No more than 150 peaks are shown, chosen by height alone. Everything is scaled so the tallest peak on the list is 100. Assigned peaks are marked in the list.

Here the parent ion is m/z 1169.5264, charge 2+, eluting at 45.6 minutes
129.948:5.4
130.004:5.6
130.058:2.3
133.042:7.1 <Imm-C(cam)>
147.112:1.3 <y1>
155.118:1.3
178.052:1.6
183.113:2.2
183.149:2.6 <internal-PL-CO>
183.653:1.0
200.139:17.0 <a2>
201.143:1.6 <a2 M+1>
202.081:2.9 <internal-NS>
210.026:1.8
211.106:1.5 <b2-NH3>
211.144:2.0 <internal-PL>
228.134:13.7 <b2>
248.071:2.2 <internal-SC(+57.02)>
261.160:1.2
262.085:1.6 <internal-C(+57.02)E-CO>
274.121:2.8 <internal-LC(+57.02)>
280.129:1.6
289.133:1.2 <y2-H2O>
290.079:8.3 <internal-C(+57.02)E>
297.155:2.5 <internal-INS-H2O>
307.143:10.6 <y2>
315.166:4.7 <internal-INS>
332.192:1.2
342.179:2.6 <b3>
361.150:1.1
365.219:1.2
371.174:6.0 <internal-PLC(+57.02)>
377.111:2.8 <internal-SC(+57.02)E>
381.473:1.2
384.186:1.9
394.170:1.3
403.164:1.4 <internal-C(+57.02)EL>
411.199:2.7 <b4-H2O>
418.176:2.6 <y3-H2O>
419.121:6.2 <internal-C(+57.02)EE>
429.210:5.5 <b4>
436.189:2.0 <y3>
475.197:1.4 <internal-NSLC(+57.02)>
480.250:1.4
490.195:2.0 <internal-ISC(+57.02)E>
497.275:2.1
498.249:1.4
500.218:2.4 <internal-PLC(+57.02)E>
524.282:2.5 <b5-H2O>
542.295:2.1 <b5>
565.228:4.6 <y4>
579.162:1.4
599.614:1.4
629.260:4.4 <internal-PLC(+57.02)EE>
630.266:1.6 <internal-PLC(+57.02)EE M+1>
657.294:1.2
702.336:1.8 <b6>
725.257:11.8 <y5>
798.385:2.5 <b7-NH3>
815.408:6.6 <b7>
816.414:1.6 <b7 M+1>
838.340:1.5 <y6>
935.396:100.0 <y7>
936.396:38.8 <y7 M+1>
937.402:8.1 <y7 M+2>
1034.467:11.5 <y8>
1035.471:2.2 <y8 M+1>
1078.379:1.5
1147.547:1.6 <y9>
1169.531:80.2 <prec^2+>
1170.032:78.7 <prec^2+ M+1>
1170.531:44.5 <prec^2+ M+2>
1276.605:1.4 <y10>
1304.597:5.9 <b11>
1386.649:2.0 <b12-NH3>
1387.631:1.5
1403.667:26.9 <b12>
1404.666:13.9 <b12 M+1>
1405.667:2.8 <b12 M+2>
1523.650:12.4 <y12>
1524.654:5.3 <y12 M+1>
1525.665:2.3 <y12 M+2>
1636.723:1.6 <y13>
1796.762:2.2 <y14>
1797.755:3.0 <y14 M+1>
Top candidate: NINSLC(+57.02)ISC(+57.02)ELVPLC(+57.02)EEC(+57.02)K, almost certain, 99%
Elemental formula: C95H160N26O34S4 | Share of listed intensity explained: 93% | Bond coverage: 16 of 18 | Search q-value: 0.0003 | Organism: Dictyostelium discoideum | Order not shown by the fragments: N1-I2, S8-C9

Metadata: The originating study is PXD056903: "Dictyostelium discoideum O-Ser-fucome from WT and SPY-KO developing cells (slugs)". The biological material was derived from Dictyostelium discoideum. The sample: strain: AX3; genotype: wild type; treatment: immunoprecipitation with anti-O-Ser-fucose antibody; extract: anti-FOS immunoprecipitate. Digestion was done with trypsin. Fragment spectra were generated by HCD and measured on Q Exactive Plus.